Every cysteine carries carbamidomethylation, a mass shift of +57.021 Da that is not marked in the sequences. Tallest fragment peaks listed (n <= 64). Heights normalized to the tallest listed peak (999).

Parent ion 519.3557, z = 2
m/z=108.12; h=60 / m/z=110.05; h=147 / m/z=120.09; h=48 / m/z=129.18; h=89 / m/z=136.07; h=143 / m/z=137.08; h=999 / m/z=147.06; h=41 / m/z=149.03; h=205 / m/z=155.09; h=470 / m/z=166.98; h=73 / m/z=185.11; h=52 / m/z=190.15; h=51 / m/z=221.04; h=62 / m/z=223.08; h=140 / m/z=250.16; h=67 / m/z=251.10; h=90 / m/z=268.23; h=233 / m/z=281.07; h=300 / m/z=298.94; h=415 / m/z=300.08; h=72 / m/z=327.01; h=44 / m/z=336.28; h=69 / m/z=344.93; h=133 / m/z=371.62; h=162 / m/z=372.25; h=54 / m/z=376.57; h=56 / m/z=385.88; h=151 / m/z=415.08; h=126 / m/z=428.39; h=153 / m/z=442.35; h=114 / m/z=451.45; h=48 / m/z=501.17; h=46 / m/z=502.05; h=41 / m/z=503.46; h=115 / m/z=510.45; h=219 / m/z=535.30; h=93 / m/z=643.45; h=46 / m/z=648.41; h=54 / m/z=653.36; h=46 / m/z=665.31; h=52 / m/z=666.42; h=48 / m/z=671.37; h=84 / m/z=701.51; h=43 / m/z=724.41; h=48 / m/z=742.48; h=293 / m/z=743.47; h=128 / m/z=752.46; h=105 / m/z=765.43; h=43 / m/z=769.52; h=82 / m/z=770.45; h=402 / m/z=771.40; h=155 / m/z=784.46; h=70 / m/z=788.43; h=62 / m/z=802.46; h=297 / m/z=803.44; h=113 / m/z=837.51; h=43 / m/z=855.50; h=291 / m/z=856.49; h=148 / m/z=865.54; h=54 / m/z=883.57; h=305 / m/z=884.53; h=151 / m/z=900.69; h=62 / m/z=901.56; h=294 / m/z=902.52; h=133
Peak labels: y1-H2O (137.08), y1 (155.09), y2-H2O (250.16), y2-NH3 (251.10), y2 (268.23), b7++ (385.88), b8++ or y8-H2O++ (442.35), y8++ (451.45), b4 (503.46), precursor-H2O++ (510.45), y5 (535.30), a6 (643.45), b6-H2O (653.36), b6 (671.37), y6 (701.51), a7 (742.48), b7-H2O (752.46), b7 (770.45), b7 isotope (771.40), y7-H2O (784.46), y7 (802.46), y7 isotope (803.44), b8-H2O (865.54), b8 (883.57), y8 (901.56), y8 isotope (902.52)
Matches:
1. K(+8)VTR(+10)PAVLK(+8) [very strong]
PTMs: a heavy SILAC label on K1, a heavy SILAC label on R4 and a heavy SILAC label on K9; Chemical formula: C28[13C]18H86N6[15N]8O11; Calculated monoisotopic mass: 1036.6967 Da; Bond coverage: 7 of 8; Protein match: Rho guanine nucleotide exchange factor 2 (ARHGEF2, Q92974); Residues: 368-376; Taxon: Homo sapiens; Order taken from the database: P5-A6

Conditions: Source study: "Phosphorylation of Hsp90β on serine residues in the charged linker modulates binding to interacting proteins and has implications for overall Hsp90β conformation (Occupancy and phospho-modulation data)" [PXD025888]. Sample from Homo sapiens. Spectra were acquired on Orbitrap Fusion. Fragment m/z values are accurate only to about 0.5.